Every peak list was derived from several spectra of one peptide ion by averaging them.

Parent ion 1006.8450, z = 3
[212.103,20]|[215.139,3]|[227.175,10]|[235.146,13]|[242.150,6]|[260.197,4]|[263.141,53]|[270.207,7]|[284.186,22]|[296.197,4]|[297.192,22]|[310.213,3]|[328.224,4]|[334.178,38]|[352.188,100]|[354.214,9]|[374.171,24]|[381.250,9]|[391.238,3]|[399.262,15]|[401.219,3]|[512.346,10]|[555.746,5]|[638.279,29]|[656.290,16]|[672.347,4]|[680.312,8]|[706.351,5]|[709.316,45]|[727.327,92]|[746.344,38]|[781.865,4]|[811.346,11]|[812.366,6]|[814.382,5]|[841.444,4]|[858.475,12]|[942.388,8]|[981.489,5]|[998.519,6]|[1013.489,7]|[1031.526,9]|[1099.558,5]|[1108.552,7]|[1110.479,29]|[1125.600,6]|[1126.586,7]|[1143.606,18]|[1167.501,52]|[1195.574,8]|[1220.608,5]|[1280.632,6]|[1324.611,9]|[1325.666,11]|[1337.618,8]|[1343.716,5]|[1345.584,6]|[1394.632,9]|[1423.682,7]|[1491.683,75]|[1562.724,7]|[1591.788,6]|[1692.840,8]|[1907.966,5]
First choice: IITAITNMN(+0.98)GIISLAPGGIGPAMMC(+57.02)EMIK, 95%
Modified residues: deamidation on N9 and carbamidomethylation on C25; Molecular formula: C130H224N32O39S5; Intensity explained: 42%; Bond coverage: 18 of 28; From protein: Valine--pyruvate aminotransferase (avtA, P09053); Protein positions: 266-294; Protein's organism: Escherichia coli; Order not shown by the fragments: T6-M8, N9-I11, I12-S13, G18-I19, P21-A22, C25-E26, I28-K29
What each peak is: 260.197 (y2 +IK), 391.238 (y3 +M), 680.312 (y5 +C(+57.02)E), 811.346 (y6 +M), 942.388 (y7 +M), 1110.479 (y9 +PA), 555.746 (y9 2+), 1167.501 (y10 +G), 1337.618 (y12 +GI), 1394.632 (y13 +G), 1491.683 (y14 +P), 746.344 (y14 2+), 1562.724 (y15 +A), 781.865 (y15 2+), 227.175 (b2 +II), 328.224 (b3 +T), 399.262 (b4 +A), 512.346 (b5 +I), 858.475 (b8 +TNM), 1143.606 (b11 +N(+0.98)GI), 1343.716 (b13 +IS), 310.213 (b3-H2O), 381.250 (b4-H2O), 841.444 (b8-NH3), 1013.489 (b10-NH3), 1125.600 (b11-H2O), 1126.586 (b11-NH3), 212.103 (int. PGG), 374.171 (int. EMI)

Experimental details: Organism of origin: Escherichia coli. Fragmentation: HCD.